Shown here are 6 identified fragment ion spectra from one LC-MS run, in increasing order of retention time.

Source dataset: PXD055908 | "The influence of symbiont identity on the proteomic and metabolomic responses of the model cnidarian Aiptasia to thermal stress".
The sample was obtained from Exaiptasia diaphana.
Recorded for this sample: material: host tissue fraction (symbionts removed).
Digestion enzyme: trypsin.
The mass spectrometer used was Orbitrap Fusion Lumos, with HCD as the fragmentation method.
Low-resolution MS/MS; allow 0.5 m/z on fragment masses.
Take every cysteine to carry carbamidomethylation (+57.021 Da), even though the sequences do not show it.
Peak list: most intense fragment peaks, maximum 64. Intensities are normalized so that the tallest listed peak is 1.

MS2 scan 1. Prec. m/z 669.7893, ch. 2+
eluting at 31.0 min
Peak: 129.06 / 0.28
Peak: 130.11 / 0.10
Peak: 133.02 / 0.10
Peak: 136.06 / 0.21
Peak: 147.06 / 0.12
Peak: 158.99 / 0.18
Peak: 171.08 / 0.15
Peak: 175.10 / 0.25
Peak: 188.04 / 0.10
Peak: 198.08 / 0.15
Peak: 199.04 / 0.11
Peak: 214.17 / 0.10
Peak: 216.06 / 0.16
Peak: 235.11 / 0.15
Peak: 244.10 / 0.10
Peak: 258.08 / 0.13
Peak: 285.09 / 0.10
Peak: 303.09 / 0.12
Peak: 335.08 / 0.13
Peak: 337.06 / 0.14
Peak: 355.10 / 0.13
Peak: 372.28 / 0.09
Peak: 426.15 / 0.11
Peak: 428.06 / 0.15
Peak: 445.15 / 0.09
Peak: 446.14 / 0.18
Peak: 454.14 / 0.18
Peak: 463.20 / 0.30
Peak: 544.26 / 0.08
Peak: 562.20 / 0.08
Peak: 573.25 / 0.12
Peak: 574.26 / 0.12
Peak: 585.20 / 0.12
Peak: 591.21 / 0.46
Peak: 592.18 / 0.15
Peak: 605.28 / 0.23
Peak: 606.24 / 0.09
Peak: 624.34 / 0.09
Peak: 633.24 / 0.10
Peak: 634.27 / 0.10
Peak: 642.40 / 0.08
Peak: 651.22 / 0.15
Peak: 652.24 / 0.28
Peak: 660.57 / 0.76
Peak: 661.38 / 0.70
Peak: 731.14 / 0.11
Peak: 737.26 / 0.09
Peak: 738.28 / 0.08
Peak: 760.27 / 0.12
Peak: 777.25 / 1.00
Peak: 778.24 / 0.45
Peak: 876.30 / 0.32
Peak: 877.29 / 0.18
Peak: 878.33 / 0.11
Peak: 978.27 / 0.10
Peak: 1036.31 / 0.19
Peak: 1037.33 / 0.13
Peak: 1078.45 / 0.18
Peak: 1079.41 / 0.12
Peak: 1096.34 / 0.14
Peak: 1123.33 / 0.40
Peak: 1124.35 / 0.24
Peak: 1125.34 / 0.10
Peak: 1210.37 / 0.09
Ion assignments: Imm-W 158.99; y1 175.10; a2 188.04; b2-H2O 198.08; b2 216.06; b3-H2O 285.09; b3 303.09; y2 335.08; y3-H2O or b4-H2O 445.15; y3-NH3 or b4-NH3 446.14; y3 463.20; b5-H2O 544.26; b5 562.20; y4-H2O 573.25; y4 591.21; y4 M+1 592.18; precursor-H2O++ 660.57; b6-NH3 731.14; y5-NH3 760.27; y5 777.25; y5 M+1 778.24; y6 or b7 876.30; y7 1036.31; y7 M+1 1037.33; y8 1123.33; y8 M+1 1124.35; y9 1210.37
Match: QSSCVWQQCR
Probability: 99%
Modifications: only the fixed ones
Theoretical neutral mass: 1337.5605 Da

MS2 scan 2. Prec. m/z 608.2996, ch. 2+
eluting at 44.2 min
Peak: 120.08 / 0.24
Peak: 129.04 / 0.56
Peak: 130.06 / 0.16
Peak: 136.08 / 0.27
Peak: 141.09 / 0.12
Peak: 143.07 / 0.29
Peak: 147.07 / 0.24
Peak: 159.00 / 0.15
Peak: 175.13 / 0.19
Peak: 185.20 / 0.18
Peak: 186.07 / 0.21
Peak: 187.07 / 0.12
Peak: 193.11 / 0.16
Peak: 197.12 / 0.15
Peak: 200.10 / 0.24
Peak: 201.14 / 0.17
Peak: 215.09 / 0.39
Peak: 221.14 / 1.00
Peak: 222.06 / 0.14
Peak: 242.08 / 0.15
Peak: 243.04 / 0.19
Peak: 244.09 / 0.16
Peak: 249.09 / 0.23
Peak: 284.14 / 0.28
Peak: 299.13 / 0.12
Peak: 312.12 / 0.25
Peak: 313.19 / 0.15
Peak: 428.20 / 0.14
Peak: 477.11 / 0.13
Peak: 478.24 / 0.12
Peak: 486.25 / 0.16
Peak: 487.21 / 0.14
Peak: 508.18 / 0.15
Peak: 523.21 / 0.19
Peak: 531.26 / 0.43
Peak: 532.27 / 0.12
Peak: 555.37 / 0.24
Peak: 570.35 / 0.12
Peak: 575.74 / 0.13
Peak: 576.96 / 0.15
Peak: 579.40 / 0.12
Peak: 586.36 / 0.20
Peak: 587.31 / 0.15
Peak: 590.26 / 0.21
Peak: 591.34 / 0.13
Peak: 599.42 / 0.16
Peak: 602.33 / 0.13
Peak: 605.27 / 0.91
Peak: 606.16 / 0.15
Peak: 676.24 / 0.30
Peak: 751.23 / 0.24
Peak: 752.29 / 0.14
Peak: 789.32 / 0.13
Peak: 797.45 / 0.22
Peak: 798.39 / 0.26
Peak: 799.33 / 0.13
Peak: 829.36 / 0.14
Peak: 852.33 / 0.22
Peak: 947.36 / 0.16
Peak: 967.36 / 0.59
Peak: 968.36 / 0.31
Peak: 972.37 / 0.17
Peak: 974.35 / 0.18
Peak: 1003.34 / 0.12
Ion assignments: Imm-F 120.08; y1-H2O 129.04; Imm-Y 136.08; y1 147.07; a2 221.14; b2 249.09; y5 531.26; y5 M+1 532.27; precursor-H2O++ 599.42; y7 751.23; y7 M+1 752.29; y8 852.33; y9 967.36
Match: TFDTGYPSVTK
Probability: 99%
Modifications: none
Theoretical neutral mass: 1214.5819 Da

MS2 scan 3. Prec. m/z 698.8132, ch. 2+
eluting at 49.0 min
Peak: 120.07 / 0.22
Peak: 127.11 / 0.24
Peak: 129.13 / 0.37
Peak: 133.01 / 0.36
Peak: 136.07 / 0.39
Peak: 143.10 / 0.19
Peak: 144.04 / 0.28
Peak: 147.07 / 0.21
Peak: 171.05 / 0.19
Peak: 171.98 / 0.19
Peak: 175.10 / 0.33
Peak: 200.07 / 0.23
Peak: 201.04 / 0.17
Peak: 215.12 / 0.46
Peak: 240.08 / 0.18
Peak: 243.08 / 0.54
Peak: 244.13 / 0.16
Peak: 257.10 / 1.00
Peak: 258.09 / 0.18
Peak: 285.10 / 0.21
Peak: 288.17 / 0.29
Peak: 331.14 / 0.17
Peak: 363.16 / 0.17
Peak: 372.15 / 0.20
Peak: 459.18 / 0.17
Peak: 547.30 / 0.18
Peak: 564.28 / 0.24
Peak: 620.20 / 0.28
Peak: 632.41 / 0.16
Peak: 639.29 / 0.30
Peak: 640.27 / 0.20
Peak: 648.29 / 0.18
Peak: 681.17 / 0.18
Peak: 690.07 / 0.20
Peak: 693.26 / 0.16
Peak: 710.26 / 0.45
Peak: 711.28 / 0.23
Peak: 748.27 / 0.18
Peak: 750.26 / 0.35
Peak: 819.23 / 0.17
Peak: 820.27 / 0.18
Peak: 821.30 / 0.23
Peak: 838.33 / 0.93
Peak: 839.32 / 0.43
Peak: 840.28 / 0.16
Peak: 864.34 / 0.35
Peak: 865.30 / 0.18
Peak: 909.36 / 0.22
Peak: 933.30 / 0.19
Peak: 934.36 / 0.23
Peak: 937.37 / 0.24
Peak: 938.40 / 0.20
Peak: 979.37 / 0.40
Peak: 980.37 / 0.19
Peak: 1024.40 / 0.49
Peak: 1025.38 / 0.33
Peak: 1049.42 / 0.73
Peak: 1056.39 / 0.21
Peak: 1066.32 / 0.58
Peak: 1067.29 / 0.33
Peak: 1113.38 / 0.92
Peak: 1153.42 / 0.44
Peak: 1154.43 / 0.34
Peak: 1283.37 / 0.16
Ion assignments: Imm-F 120.07; a2 143.10; b2 171.05; y1 175.10; y2 288.17; b3 331.14; y4-NH3 547.30; y4 564.28; precursor-H2O++ 690.07; y5 693.26; y6 750.26; y7 864.34; y7 M+1 865.30; y8 979.37; y9 1066.32; y9 M+1 1067.29; y11 1283.37
Match: LGCSDNGEFEIR
Probability: 99%
Modifications: only the fixed ones
Theoretical neutral mass: 1395.6089 Da

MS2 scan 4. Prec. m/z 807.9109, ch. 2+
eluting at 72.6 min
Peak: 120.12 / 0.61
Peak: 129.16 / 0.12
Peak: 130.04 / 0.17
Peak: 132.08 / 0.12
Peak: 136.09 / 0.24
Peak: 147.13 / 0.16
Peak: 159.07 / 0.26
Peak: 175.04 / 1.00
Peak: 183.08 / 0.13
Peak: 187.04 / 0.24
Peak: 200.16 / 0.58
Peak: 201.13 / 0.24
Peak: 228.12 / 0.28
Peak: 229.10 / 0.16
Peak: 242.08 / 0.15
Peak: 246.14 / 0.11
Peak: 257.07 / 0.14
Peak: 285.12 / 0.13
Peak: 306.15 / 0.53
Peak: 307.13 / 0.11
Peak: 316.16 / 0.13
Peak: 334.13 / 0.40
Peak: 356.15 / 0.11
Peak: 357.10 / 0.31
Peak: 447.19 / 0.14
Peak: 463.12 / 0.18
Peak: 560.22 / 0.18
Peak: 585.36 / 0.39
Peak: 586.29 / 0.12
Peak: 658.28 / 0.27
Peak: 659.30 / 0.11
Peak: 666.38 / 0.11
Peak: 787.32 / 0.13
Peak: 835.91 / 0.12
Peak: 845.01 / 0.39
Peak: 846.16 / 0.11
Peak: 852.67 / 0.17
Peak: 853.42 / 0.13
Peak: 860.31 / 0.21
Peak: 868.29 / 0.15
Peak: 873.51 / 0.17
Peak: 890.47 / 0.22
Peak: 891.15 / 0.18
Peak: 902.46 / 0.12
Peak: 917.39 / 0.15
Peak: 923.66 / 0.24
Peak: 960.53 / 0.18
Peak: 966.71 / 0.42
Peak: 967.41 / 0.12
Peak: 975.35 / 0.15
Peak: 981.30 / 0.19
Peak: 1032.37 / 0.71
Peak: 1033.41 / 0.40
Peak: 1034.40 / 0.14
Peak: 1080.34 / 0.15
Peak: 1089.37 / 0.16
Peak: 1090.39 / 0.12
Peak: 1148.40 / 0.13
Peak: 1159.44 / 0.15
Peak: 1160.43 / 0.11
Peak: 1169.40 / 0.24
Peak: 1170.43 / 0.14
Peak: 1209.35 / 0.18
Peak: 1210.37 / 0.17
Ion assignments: y1-H2O 129.16; y1-NH3 130.04; y1 147.13; Imm-W 159.07; a2 200.16; b2 228.12; y2-NH3 316.16; b3 357.10; y3 447.19; y4 560.22; y6 787.32; y9 1159.44; y9 M+1 1160.43
Match: NIEVNEENILNWK
Probability: 90%
Modifications: none
Theoretical neutral mass: 1613.8049 Da

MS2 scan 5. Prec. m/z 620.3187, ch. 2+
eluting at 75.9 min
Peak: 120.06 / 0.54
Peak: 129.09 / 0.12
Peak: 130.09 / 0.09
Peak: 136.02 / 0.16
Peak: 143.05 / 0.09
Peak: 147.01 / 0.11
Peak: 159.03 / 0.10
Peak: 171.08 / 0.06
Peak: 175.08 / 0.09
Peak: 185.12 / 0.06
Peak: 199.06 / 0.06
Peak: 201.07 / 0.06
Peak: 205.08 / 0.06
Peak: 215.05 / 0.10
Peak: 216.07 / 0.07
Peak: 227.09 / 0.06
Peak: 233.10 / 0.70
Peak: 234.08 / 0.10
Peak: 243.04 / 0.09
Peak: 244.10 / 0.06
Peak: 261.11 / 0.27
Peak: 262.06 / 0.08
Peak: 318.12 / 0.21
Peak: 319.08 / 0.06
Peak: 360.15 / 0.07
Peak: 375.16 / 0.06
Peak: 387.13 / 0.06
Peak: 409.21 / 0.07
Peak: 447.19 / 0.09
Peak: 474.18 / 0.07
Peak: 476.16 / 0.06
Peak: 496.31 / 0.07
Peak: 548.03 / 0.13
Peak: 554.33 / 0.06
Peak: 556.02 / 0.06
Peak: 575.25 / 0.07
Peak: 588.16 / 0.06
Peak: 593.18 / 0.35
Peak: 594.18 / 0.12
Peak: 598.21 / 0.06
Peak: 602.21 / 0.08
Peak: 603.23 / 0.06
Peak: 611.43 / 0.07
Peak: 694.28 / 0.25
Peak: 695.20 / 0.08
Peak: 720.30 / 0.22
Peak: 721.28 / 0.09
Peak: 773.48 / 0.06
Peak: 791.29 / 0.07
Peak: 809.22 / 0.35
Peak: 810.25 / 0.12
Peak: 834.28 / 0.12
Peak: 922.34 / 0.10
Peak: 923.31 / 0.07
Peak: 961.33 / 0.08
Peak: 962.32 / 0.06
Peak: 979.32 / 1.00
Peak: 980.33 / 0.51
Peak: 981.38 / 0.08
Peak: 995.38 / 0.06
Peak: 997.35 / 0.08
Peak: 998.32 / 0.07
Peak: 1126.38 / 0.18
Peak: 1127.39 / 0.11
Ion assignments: Imm-F 120.06; y1-H2O 129.09; y1 147.01; a2 233.10; b2-H2O 243.04; b2 261.11; y2 262.06; b3 318.12; y3 409.21; y5-H2O 575.25; y5 593.18; y5 M+1 594.18; y6 694.28; y6 M+1 695.20; y7-H2O 791.29; y7 809.22; y7 M+1 810.25; y8 922.34; y8 M+1 923.31; y9 979.32; y9 M+1 980.33; y10 1126.38; y10 M+1 1127.39
Match: LFGLDTPSFDK
Probability: 99%
Modifications: none
Theoretical neutral mass: 1238.6183 Da

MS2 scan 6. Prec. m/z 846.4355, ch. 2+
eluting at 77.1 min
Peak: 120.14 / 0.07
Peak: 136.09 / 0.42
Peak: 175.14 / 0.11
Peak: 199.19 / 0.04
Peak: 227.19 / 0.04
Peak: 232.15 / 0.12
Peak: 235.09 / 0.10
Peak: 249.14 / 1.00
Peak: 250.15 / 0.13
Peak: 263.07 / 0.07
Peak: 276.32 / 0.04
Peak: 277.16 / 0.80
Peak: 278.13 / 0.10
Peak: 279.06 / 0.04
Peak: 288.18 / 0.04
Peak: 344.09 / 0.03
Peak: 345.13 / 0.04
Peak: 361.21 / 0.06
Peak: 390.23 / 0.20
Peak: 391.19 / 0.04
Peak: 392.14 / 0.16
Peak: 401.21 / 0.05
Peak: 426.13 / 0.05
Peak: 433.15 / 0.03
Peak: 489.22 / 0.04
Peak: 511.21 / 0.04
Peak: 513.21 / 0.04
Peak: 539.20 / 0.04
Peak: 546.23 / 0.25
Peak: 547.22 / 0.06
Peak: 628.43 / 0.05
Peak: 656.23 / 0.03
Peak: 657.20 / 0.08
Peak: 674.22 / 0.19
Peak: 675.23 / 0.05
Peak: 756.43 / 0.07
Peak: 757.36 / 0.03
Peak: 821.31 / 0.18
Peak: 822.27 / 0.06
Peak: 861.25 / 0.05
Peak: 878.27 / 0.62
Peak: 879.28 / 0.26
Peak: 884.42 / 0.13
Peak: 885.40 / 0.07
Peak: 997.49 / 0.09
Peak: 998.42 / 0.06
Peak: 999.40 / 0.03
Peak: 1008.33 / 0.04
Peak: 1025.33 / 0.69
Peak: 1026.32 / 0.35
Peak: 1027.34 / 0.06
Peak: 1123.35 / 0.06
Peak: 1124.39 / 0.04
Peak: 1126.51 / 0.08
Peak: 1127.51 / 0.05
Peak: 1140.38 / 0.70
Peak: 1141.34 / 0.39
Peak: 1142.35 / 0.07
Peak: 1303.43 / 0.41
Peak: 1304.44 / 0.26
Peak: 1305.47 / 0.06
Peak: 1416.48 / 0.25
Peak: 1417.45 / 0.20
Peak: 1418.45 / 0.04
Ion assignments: Imm-F 120.14; y1 175.14; a2 235.09; b2 263.07; y2 288.18; y3 401.21; y6 756.43; y6 M+1 757.36; y7 884.42; y7 M+1 885.40; y8 997.49; y8 M+1 998.42; y9 1126.51; y9 M+1 1127.51
Match: DFSSEEIQQNLLIR
Probability: 90%
Modifications: none
Theoretical neutral mass: 1690.8526 Da